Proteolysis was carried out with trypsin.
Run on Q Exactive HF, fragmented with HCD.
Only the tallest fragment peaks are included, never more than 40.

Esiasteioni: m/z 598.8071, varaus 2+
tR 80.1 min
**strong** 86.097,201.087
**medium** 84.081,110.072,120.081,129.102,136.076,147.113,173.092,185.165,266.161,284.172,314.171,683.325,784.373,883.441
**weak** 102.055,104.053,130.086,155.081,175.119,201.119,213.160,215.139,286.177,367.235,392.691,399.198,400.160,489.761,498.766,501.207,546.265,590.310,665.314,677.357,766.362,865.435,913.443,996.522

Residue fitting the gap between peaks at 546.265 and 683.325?
Observed 137.060, residue mass 137.059, matched to histidine (H).

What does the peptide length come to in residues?
The peptide has 10 residues.

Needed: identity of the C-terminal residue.
K = lysine.

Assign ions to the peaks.
imm K-17 84.081, imm L/I 86.097, imm E 102.055, imm H 110.072, imm F 120.081, y1-18 129.102, y1-17 130.086, y1 147.113, a2 173.092, internal IV-28 185.165, b2 201.087, internal IV 213.160, y2-18 266.161, y2 284.172, a3 286.177, b3 314.171, y6^2 392.691, y3 399.198, internal HFD 400.160, y8-18^2 489.761, y8^2 498.766, internal THFD 501.207, y4 546.265, y5-18 665.314, y5 683.325, y6-18 766.362, y6 784.373, y7-18 865.435, y7 883.441, b8 913.443, y8 996.522

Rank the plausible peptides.
AEIVTHFDHK - 0.99

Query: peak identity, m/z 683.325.
Peak at m/z 683.325, assigned y5: the last 5 residues (HFDHK), charge 1+.